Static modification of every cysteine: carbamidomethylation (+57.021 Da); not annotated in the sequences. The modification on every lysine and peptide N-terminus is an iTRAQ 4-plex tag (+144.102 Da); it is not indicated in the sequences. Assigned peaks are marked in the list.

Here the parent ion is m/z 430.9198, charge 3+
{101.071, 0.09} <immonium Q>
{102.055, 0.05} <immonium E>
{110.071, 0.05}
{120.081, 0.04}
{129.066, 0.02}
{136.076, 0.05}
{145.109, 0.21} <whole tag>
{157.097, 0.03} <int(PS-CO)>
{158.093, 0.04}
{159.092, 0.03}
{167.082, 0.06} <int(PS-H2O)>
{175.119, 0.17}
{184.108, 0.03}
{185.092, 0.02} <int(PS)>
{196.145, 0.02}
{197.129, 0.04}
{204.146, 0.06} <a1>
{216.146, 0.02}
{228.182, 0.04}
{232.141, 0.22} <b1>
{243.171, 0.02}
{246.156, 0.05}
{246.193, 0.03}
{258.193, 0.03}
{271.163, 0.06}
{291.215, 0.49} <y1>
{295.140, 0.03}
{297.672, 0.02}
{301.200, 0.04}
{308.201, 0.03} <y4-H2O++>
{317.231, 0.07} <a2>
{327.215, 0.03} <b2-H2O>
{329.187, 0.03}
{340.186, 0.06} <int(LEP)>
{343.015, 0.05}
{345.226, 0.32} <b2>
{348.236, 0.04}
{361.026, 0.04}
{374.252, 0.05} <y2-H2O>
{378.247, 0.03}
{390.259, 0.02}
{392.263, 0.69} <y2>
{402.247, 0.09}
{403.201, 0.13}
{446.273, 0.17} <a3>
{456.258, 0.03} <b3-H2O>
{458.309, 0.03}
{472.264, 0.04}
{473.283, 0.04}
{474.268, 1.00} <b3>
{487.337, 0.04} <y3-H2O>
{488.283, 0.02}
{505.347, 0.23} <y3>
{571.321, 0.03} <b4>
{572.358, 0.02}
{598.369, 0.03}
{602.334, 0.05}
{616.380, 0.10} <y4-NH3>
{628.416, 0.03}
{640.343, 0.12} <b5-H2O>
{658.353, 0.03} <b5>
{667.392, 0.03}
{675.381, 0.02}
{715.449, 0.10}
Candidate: SLEPSQLTK
Confidence: 99%
Mods: only the fixed ones; Molecular formula: C51[13C]6H99N13[15N]2O18; Calculated monoisotopic mass: 1289.7435 Da; Share of listed intensity explained: 72%; Bond coverage: 8 of 8; Organism: Mus musculus

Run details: Species sampled: Mus musculus. The sample: material: sperm; itraq mix: Cmtm4 knockout and wild type. The peptides result from digestion with trypsin. MS instrument: Q Exactive.